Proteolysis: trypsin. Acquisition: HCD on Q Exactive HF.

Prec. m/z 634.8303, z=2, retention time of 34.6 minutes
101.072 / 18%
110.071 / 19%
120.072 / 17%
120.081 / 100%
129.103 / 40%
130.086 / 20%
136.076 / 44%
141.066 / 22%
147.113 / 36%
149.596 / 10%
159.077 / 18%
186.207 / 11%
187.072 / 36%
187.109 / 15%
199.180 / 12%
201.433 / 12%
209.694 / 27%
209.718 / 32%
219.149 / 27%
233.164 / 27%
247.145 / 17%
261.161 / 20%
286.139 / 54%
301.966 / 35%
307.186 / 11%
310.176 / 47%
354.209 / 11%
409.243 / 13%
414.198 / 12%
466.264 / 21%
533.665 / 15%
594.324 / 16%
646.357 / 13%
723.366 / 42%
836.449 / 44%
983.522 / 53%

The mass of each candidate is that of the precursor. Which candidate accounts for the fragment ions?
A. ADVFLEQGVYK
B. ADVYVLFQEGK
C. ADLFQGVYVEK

The peptide is ADVFLEQGVYK (A). The b and y ions that match come to 10 for A, 4 for B and 2 for C.

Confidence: 99%
Matched peaks: {"y1": 147.113, "y2": 310.176, "y3": 409.243, "y4": 466.264, "y5": 594.324, "y6": 723.366, "y7": 836.449, "y8": 983.522, "b2": 187.072, "b3": 286.139, "y1-H2O": 129.103, "y1-NH3": 130.086, "a2": 159.077, "internal VF-CO": 219.149, "internal FL-CO": 233.164, "internal VF": 247.145, "internal FL": 261.161, "internal EQGV": 414.198, "imm Q": 101.072, "imm F": 120.081, "imm Y": 136.076}